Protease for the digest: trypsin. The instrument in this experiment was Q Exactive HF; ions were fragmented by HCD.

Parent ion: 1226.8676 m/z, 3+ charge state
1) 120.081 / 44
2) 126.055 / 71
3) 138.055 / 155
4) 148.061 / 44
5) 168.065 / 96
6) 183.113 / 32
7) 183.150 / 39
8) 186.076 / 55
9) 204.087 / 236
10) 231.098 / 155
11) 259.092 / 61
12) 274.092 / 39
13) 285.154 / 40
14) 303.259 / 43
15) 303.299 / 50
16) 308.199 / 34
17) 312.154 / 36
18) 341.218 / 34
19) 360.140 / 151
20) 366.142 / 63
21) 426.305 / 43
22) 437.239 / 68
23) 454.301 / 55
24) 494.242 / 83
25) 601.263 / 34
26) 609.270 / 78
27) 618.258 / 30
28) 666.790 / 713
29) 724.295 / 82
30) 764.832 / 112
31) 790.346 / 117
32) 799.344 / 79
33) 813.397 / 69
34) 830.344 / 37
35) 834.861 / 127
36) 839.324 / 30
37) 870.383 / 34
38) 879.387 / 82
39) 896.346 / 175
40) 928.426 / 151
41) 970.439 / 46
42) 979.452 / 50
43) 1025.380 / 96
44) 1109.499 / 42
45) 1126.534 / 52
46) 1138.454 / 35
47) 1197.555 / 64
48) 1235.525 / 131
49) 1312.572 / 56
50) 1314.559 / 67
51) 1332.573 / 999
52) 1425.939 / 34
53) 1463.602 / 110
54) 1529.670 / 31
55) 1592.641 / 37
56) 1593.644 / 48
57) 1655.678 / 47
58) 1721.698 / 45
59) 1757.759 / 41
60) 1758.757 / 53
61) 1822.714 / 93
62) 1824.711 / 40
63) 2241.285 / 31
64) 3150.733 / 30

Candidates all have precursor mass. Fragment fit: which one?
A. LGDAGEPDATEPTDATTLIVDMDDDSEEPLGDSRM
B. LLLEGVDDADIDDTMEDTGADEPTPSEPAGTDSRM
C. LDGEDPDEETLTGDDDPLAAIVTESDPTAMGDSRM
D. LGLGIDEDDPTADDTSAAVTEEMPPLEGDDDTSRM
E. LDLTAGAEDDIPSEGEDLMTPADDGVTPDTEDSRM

The answer is D. For the b and y ions, the match counts are 2 for A, 1 for B, 0 for C, 23 for D and 0 for E.

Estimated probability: 0.99
Peaks accounted for:
| m/z | ion |
|---|---|
| 494.242 | y4 |
| 609.270 | y5 |
| 724.295 | y6 |
| 839.324 | y7 |
| 896.346 | y8 |
| 1025.380 | y9 |
| 1138.454 | y10 |
| 1235.525 | y11 |
| 618.258 | y11(2+) |
| 1332.573 | y12 |
| 666.790 | y12(2+) |
| 1463.602 | y13 |
| 1592.641 | y14 |
| 1721.698 | y15 |
| 1822.714 | y16 |
| 341.218 | b4 |
| 454.301 | b5 |
| 813.397 | b8 |
| 928.426 | b9 |
| 1126.534 | b11 |
| 1197.555 | b12 |
| 1312.572 | b13 |
| 1757.759 | b18 |
| 1314.559 | y12-H2O |
| 426.305 | a5 |
| 231.098 | int. TE |
| 259.092 | int. EE |
| 308.199 | int. PPL |
| 360.140 | int. TEE |
| 437.239 | int. PPLE |
| 1593.644 | y14+i |
| 1758.757 | b18+i |